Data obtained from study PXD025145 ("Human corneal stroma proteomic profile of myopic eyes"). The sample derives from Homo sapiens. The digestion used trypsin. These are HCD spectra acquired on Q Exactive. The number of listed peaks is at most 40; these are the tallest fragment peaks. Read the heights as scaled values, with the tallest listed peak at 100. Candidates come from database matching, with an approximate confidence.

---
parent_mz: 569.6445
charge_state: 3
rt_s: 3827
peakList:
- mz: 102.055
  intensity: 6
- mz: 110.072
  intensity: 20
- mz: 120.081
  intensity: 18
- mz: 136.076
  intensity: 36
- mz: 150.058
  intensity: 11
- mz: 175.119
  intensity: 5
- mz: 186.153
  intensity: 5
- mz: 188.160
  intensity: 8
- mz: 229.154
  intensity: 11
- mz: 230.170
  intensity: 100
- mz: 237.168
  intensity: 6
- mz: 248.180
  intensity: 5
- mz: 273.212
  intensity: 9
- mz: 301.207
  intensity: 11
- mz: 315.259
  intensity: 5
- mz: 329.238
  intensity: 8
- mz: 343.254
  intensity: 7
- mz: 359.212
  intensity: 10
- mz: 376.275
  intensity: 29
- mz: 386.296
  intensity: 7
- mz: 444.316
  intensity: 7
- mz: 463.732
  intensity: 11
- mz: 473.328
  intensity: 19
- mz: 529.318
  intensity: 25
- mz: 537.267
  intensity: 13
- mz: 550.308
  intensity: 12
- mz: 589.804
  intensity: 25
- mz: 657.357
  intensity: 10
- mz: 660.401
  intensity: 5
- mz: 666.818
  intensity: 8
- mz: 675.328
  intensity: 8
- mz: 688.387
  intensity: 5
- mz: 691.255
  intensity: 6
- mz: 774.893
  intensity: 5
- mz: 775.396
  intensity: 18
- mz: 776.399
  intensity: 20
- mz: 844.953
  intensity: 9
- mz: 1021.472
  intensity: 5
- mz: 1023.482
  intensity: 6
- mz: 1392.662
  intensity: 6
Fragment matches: -
Candidate: not identified